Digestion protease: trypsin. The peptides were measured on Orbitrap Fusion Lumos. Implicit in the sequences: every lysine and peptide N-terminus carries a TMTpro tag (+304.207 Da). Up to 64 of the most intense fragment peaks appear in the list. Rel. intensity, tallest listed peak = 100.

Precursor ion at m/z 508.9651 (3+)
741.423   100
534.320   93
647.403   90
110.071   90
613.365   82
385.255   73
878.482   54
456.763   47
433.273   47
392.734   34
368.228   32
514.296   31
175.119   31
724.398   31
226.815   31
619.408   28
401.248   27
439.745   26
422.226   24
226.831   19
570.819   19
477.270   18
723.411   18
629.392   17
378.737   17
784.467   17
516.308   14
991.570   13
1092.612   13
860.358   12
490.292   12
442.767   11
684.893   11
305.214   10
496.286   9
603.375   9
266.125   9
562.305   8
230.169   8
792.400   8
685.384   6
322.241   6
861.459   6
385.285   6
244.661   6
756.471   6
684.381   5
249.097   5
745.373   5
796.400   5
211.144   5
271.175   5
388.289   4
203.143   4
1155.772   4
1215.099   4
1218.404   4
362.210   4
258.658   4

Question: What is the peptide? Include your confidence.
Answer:
* QTLHQVEPLR - 0.99

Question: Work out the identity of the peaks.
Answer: 110.071: Imm-H, 175.119: y1, 211.144: internal PL, 266.125: internal HQ, 271.175: y2-NH3, 305.214: intact tag, 362.210: y6-H2O 2+, 368.228: y3-NH3, 385.255: y3, 392.734: b4 2+, 433.273: b1, 439.745: y7 2+, 456.763: b5 2+, 496.286: y8 2+, 514.296: y4, 516.308: b2-H2O, 534.320: b2, 562.305: b7-NH3 2+, 570.819: b7 2+, 613.365: y5, 619.408: a3, 629.392: b3-H2O, 647.403: b3, 723.411: y6-H2O, 724.398: y6-NH3, 741.423: y6, 756.471: a4, 784.467: b4, 861.459: y7-NH3, 878.482: y7, 991.570: y8, 1092.612: y9

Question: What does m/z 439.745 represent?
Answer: m/z 439.745 is labelled y7 2+, which refers to the last 7 residues (HQVEPLR), charge 2+.

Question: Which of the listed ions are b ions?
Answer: b1, b2, b3, b4, b5 and b7.

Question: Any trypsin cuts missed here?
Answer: The peptide contains none.

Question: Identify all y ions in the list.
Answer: y1, y3, y4, y5, y6, y7, y8 and y9.